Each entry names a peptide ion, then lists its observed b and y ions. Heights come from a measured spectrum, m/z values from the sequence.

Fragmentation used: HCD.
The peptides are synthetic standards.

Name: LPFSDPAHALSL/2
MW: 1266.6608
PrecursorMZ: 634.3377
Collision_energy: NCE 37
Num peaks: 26
110.071 100 immonium H
132.102 18 y1
211.144 68 b2
219.134 55 y2
332.218 5 y3
358.213 11 b3
403.255 2 y4
433.214 85 b8^2
445.245 6 b4
468.732 60 b9^2
525.274 3 b10^2
540.314 46 y5
560.271 34 b5
568.790 8 b11^2
577.796 18 y11^2
611.351 5 y6
657.324 2 b6
708.404 77 y7
728.361 63 b7
865.420 8 b8
910.463 40 y9
936.457 28 b9
1049.542 3 b10
1057.531 45 y10
1136.573 2 b11
1154.584 12 y11

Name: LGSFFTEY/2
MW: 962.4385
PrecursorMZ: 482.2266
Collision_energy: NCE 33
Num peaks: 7
182.081 100 y1
258.145 9 b3
405.213 16 b4
552.282 9 b5
653.329 8 b6
782.372 10 b7
850.362 26 y7

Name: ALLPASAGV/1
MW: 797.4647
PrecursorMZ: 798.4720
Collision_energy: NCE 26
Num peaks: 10
185.128 2 b2
298.213 4 b3
333.177 3 y4
395.265 2 b4
466.302 4 b5
501.267 100 y6
553.334 6 b6
614.351 12 y7
624.372 10 b7
681.393 4 b8

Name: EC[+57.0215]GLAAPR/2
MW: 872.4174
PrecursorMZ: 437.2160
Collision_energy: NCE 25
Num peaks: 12
175.119 3 y1
264.169 2 y5^2
272.172 28 y2
290.081 11 b2
343.209 45 y3
347.102 6 b3
372.695 9 y7^2
414.246 100 y4
460.186 1 b4
527.330 13 y5
584.352 87 y6
744.382 2 y7

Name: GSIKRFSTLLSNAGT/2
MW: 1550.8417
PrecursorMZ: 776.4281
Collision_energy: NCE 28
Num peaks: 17
248.124 1 y3
362.167 1 y4
449.199 3 y5
495.790 2 b9^2
542.341 1 b5
552.332 4 b10^2
562.283 2 y6
595.848 4 b11^2
652.870 11 b12^2
688.388 18 b13^2
689.409 1 b6
716.899 9 b14^2
776.441 100 b7
990.573 6 b9
1103.657 12 b10
1190.689 4 b11
1304.732 2 b12

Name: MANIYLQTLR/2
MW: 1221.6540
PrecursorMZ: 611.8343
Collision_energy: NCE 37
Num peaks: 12
175.119 21 y1
203.085 25 b2
288.203 6 y2
317.128 46 b3
389.251 9 y3
430.212 3 b4
517.309 17 y4
630.393 46 y5
793.457 100 y6
906.541 23 y7
1020.584 26 y8
1091.621 10 y9

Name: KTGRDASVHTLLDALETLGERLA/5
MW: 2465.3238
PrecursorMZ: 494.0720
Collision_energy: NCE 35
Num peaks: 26
273.156 1 y5^2
318.170 1 b9^3
329.698 5 y6^2
351.853 2 b10^3
359.240 6 y3
380.222 2 y7^2
389.547 2 b11^3
427.242 2 b12^3
465.584 32 b13^3
476.752 5 b9^2
488.283 9 y4
489.263 18 b14^3
527.275 10 b10^2
545.304 100 y5
583.817 10 b11^2
584.328 5 y16^3
640.359 7 b12^2
658.388 16 y6
697.873 32 b13^2
716.369 1 b7
733.392 54 b14^2
759.436 9 y7
789.934 13 b15^2
815.437 1 b8
854.455 6 b16^2
888.479 2 y8